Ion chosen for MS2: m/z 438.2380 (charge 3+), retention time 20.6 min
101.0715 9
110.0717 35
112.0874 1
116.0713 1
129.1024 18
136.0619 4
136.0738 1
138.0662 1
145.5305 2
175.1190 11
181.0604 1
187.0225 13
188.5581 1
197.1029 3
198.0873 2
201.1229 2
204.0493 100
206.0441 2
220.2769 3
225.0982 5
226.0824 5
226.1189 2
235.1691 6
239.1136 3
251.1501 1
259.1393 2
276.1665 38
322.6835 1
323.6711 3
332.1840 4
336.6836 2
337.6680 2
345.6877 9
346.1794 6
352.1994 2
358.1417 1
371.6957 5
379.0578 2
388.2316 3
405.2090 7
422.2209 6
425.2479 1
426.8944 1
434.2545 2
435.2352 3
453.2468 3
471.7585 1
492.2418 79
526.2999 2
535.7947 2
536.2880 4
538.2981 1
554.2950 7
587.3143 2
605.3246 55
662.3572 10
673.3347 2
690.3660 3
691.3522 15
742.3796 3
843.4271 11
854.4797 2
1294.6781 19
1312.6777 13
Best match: QNKVTHLSETR
Posterior probability: 0.99
Molecular formula: C54H93N19O19 | Calculated monoisotopic mass: 1311.6895 Da | Mass error: +2.0 ppm | Explained intensity: 58% | Bond coverage: 9 of 10 | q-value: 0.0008 | Source protein: Phosphatidylinositide phosphatase SAC2 (INPP5F, Q9Y2H2) | Precursor neutral mass: 1311.692 Da
Labelled peaks:
101.0715 9 a1+
110.0717 35 imm H
112.0874 1 imm R-NH3
116.0713 1 n/a
129.1024 18 n/a
136.0619 4 n/a
136.0738 1 n/a
138.0662 1 n/a
145.5305 2 n/a
175.1190 11 y1+
181.0604 1 n/a
187.0225 13 n/a
188.5581 1 n/a
197.1029 3 n/a
198.0873 2 n/a
201.1229 2 internal VT
204.0493 100 n/a
206.0441 2 n/a
220.2769 3 n/a
225.0982 5 b2-H2O+
226.0824 5 b2-NH3+
226.1189 2 n/a
235.1691 6 n/a
239.1136 3 internal TH
251.1501 1 internal HL
259.1393 2 y2-NH3+
276.1665 38 y2+
322.6835 1 n/a
323.6711 3 n/a
332.1840 4 n/a
336.6836 2 n/a
337.6680 2 n/a
345.6877 9 b6-H2O++
346.1794 6 b6-NH3++
352.1994 2 internal THL
358.1417 1 n/a
371.6957 5 y6++
379.0578 2 n/a
388.2316 3 n/a
405.2090 7 y3+
422.2209 6 y7++
425.2479 1 n/a
426.8944 1 n/a
434.2545 2 n/a
435.2352 3 n/a
453.2468 3 b4-NH3+
471.7585 1 y8++
492.2418 79 y4+
526.2999 2 n/a
535.7947 2 y9++
536.2880 4 n/a
538.2981 1 n/a
554.2950 7 b5-NH3+
587.3143 2 y5-H2O+
605.3246 55 y5+
662.3572 10 n/a
673.3347 2 n/a
690.3660 3 b6-H2O+
691.3522 15 b6-NH3+
742.3796 3 y6+
843.4271 11 y7+
854.4797 2 n/a
1294.6781 19 n/a
1312.6777 13 n/a

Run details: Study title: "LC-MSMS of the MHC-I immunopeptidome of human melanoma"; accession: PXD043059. Sample species: Homo sapiens. Sample details: extract: MHC class I immunoprecipitated peptides. No protease step here; the peptides were measured undigested. Analysis was carried out on orbitrap.